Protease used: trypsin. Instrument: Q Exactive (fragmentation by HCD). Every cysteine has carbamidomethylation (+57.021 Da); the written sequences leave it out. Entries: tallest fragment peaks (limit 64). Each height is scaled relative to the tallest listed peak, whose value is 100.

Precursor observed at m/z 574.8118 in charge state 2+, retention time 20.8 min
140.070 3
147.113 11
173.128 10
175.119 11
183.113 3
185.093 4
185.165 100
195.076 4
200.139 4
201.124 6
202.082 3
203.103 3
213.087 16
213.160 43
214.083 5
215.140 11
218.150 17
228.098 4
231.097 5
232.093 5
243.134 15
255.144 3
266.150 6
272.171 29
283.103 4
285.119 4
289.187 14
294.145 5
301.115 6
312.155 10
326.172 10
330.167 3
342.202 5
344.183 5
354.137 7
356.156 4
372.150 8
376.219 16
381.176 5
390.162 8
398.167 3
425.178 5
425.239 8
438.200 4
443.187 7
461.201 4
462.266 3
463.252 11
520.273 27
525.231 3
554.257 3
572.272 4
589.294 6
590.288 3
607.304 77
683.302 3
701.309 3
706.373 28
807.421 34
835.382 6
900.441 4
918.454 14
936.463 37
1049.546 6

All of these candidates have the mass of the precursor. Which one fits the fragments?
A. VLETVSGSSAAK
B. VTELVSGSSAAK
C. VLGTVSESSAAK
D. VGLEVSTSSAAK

A, namely VLETVSGSSAAK. A count of matched b and y ions gives 13 for A, 11 for B, 8 for C and 7 for D.

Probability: 99%
What each peak is:
147.11 y1
218.15 y2
289.19 y3
376.22 y4
463.25 y5
520.27 y6
607.30 y7
706.37 y8
807.42 y9
936.46 y10
1049.55 y11
213.16 b2
342.20 b3
200.14 y2-18
201.12 y2-17
589.29 y7-18
918.45 y10-18
425.24 b4-18
185.17 a2
203.10 int(ET-28)
213.09 int(ET-18)
214.08 int(SGS-18)
215.14 int(LE-28)
231.10 int(ET)
232.09 int(SGS)
243.13 int(LE)
312.16 int(ETV-18)
326.17 int(LET-18)
330.17 int(ETV)
344.18 int(LET)